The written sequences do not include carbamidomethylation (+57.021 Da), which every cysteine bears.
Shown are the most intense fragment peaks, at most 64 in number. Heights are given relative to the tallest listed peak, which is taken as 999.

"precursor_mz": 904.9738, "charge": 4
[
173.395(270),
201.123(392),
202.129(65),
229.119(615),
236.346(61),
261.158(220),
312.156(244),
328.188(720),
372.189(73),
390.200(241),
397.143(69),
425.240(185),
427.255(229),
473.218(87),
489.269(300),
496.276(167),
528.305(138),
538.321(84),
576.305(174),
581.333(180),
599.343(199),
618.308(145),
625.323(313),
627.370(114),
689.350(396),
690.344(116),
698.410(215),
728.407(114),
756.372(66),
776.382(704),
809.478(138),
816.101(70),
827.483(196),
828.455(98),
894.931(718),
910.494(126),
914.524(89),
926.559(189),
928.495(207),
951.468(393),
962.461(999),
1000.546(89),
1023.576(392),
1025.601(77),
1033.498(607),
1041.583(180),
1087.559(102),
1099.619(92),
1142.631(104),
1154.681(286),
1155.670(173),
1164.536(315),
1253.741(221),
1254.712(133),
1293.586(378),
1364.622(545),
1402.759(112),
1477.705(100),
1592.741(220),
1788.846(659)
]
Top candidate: DLVVTAVETLLVSDLFLPVDIAEMAWSAEVENK
Estimated confidence: 99%
Also possible: none
PTMs: none | Chemical formula: C164H262N36O53S | Theoretical neutral mass: 3615.8634 Da | Precursor mass error: +0.8 ppm | Cleavages seen: 25 of 32 | Order taken from the database: D1-L2, E8-T9, S13-F16, P18-V19, N32-K33
Fragment annotation: {"a2": 201.123, "a2 M+1": 202.129, "b2": 229.119, "y2": 261.158, "internal-PVD": 312.156, "b3": 328.188, "y3-H2O": 372.189, "y3": 390.200, "internal-LPVD": 425.240, "b4": 427.255, "y8-NH3²⁺": 473.218, "y4": 489.269, "internal-PVDIA": 496.276, "b5": 528.305, "b6-H2O": 581.333, "b6": 599.343, "y5": 618.308, "internal-PVDIAE": 625.323, "y6": 689.350, "b7": 698.410, "y7": 776.382, "y16²⁺": 894.931, "b9-H2O": 910.494, "b9": 928.495, "y17²⁺": 951.468, "y8": 962.461, "b10-H2O": 1023.576, "y9": 1033.498, "b10": 1041.583, "b11": 1154.681, "y10": 1164.536, "b12": 1253.741, "y11": 1293.586, "y12": 1364.622, "y13": 1477.705, "y14": 1592.741, "y16": 1788.846}

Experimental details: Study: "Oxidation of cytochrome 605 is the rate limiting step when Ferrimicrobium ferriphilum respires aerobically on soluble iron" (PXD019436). The analysed material came from Ferrimicrobium acidiphilum DSM 19497. Sample conditions: run type: fraction series; strain: DSM 19497; material: cells; fraction: basic reverse phase fraction 05. Digestion protease: trypsin. These are HCD spectra acquired on Orbitrap Fusion.